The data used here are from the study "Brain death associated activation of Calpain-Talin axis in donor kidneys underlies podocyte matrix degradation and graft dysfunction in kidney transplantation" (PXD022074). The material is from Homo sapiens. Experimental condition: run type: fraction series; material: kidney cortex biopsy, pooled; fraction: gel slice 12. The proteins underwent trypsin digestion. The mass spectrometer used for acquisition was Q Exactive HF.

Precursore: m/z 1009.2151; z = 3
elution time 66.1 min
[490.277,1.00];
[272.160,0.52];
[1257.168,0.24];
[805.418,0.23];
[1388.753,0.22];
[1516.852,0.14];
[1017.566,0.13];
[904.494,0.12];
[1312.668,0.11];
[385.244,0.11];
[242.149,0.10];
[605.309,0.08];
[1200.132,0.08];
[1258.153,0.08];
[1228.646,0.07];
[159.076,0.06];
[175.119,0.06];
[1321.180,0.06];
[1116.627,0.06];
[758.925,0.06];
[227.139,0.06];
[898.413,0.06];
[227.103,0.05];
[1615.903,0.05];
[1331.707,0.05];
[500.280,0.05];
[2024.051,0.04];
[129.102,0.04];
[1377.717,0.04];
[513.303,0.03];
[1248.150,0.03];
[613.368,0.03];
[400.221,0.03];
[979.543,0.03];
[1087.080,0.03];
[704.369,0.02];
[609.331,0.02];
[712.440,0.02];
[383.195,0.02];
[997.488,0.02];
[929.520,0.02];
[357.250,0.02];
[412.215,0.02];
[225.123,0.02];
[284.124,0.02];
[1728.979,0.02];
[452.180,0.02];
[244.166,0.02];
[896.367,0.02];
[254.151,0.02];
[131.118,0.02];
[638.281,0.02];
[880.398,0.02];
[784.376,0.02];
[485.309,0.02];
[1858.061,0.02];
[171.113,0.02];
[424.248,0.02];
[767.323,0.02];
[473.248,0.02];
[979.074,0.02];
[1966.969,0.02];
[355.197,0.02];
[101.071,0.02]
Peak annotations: 101.07 [immonium Q]; 159.08 [b2]; 171.11 [int. GI]; 175.12 [y1]; 227.10 [int. PE]; 242.15 [int. LQ]; 244.17 [a3]; 254.15 [b3-H2O]; 272.16 [b3]; 284.12 [int. GPE]; 357.25 [a4]; 383.20 [int. VDPA]; 385.24 [b4]; 473.25 [y4-NH3]; 485.31 [a5]; 490.28 [y4]; 500.28 [y9-H2O++]; 513.30 [b5]; 605.31 [y5]; 609.33 [b7-H2O]; 704.37 [y6]; 758.93 [y14++]; 805.42 [y7]; 904.49 [y8]; 929.52 [y17++]; 979.07 [y18++]; 1017.57 [y9]; 1087.08 [y20++]; 1116.63 [y10]; 1200.13 [y22++]; 1228.65 [y23++]; 1248.15 [y24-H2O++]; 1257.17 [y24++]; 1312.67 [y25-NH3++]; 1321.18 [y25++]; 1331.71 [y12]; 1377.72 [y26++]; 1388.75 [y13]; 1516.85 [y14]; 1615.90 [y15]; 1728.98 [y16]; 1858.06 [y17]
Suggested sequence: TGILQGGPESEVELVKGSQVLVTVDPAFR
Estimated confidence: very strong, 99%
Precursor mass error: +3.4 ppm | Bonds covered: 22 of 28 | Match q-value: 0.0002 | Taxon: Homo sapiens | Residues the ladder does not order: T1-G2, P8-E9, S10-E11, S18-Q19, P26-F28